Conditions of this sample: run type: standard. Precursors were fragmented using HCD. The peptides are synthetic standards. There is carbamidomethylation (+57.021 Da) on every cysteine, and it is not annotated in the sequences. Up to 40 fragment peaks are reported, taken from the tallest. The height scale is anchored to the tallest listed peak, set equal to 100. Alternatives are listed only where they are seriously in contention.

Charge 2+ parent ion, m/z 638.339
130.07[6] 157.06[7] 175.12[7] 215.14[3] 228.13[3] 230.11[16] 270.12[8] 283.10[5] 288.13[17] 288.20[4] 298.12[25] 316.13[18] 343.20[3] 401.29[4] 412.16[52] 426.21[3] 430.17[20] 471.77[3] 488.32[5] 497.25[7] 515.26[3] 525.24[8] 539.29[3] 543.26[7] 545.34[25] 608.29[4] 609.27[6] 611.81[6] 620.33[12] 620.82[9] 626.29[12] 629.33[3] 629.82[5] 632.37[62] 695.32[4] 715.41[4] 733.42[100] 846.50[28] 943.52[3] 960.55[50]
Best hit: EWNLTSGSLLR [99%]
Monoisotopic mass: 1274.6619 Da
Assigned peaks: y1 at 175.12 | int(LT) at 215.14 | int(NL) at 228.13 | a2 at 288.13 | y2 at 288.20 | b2-18 at 298.12 | b2 at 316.13 | y3 at 401.29 | b3-18 at 412.16 | b3 at 430.17 | y9-18^2 at 471.77 | y4 at 488.32 | a4 at 515.26 | b4-18 at 525.24 | b4 at 543.26 | y5 at 545.34 | b5-18 at 626.29 | precursor-18^2 at 629.33 | y6 at 632.37 | y7-18 at 715.41 | y7 at 733.42 | y8 at 846.50 | y9-17 at 943.52 | y9 at 960.55